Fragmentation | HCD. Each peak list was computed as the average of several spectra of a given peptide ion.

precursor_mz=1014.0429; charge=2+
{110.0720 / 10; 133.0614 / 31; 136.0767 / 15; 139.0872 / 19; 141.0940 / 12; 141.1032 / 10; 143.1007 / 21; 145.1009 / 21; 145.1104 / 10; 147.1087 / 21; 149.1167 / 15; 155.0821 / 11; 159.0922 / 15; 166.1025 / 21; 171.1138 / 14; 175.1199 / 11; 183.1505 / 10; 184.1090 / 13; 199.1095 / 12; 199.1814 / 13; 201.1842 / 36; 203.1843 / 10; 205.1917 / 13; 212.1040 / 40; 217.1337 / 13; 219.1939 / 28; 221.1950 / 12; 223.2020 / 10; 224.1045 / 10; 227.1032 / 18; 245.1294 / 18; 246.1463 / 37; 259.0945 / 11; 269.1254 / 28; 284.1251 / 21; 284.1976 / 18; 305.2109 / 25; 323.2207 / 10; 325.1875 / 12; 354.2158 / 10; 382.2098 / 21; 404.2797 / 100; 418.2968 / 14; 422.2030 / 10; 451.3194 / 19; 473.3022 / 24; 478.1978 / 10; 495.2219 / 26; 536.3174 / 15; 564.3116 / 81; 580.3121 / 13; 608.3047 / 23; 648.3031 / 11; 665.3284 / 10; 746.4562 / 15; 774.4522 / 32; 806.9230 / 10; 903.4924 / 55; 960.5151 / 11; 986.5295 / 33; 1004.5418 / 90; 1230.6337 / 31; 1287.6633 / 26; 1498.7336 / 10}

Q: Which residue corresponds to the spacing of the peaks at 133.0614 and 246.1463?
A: The gap equals 113.0849 and corresponds to leucine or isoleucine (L/I), which has a residue mass of 113.0841.

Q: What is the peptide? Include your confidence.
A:
#1 (itraq8)-VC(cam)PIETPEGPNIGLIN (0.99)

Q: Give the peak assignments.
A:
- 133.06: y1
- 246.15: y2
- 404.28: b1
- 564.31: b2
- 774.45: b4
- 903.49: b5
- 1004.54: b6
- 1230.63: b8
- 1287.66: b9
- 1498.73: b11
- 986.53: b6-H2O
- 536.32: a2
- 746.46: a4
- 269.13: int(GPN)
- 284.13: int(PEG)
- 284.20: int(IGL)
- 325.19: int(PNI)
- 382.21: int(GPNI)
- 495.22: int(PEGPN)
- 608.30: int(PEGPNI)
- 305.21: whole tag

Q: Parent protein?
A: DNA-directed RNA polymerase subunit beta (rpoB, P0A8V2), residues 558 to 573.

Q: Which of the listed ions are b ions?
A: b1, b2, b4, b5, b6, b8, b9 and b11.

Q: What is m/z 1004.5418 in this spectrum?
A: The peak at m/z 1004.5418 is b6: the first 6 residues (VCPIET), charge 1+.